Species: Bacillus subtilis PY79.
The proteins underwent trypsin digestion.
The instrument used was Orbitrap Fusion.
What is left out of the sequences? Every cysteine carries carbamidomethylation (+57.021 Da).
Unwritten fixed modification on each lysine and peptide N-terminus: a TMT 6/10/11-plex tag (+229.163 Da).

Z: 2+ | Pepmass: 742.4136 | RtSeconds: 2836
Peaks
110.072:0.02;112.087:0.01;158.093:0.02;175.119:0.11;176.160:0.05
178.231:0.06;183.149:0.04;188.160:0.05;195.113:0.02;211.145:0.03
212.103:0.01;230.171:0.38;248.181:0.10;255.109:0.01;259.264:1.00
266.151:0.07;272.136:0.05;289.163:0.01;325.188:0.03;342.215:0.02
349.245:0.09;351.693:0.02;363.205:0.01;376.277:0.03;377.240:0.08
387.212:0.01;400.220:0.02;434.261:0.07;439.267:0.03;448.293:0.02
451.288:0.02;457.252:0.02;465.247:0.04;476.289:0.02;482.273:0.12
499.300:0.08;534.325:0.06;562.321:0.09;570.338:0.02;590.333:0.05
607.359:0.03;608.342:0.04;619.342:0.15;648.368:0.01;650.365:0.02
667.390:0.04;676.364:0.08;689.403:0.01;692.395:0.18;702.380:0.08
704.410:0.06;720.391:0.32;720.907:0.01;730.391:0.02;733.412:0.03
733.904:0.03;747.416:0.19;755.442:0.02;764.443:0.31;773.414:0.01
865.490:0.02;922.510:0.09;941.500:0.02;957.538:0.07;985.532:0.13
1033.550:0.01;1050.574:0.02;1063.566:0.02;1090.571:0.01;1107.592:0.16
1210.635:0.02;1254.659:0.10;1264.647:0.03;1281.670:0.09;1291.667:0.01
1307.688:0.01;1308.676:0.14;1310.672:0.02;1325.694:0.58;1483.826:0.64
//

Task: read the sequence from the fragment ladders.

In neutral form, the 2+ precursor at m/z 742.4136 has a mass of 1482.813 Da.

y ladder from the C-terminus, baseline water + proton = 19.018:
y1 175.119: +156.101 = R
y2 289.163: +114.044 = N
y4 499.300: +210.137 = tentatively L/I + P, order unknown
y5 570.338: +71.038 = A
y6 667.390: +97.052 = P
y7 764.443: +97.053 = P
y8 865.490: +101.047 = T
y9 922.510: +57.020 = G
y10 1050.574: +128.064 = Q
y11 1107.592: +57.018 = G
MH+ - last y ion: 376.23 = F with the terminal +229.16

b ions: N-terminus first, starting mass one proton (1.007):
b1 377.240: +376.233 = F with the terminal +229.16
b2 434.261: +57.021 = G
b3 562.321: +128.060 = Q
b4 619.342: +57.021 = G
b5 720.391: +101.049 = T
b ion 985.532: +265.141 = a gap that this step does not resolve

That gives FGQGTPPA[210.137 Da]NR; these steps do not settle the rest.

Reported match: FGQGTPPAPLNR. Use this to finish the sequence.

210.137: PL, 210.137 by calculation
Total: 1482.815 Da calculated, 1482.813 Da from the precursor.

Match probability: 99%
Peak identities:
175.119,y1
289.163,y2
499.300,y4
570.338,y5
667.390,y6
764.443,y7
865.490,y8
922.510,y9
1050.574,y10
1107.592,y11
377.240,b1
434.261,b2
562.321,b3
619.342,b4
720.391,b5
985.532,b8
158.093,y1-17
272.136,y2-17
482.273,y4-17
650.365,y6-17
747.416,y7-17
1033.550,y10-17
1090.571,y11-17
702.380,b5-18
349.245,a1
534.325,a3
692.395,a5
957.538,a8
733.412,precursor-18^2
733.904,precursor-17^2
1483.826,precursor
266.151,internal-PPA
325.188,internal-PLN
363.205,internal-PPAP
476.289,internal-PPAPL
590.333,internal-PPAPLN
112.087,immonium R-17
230.171,tag ion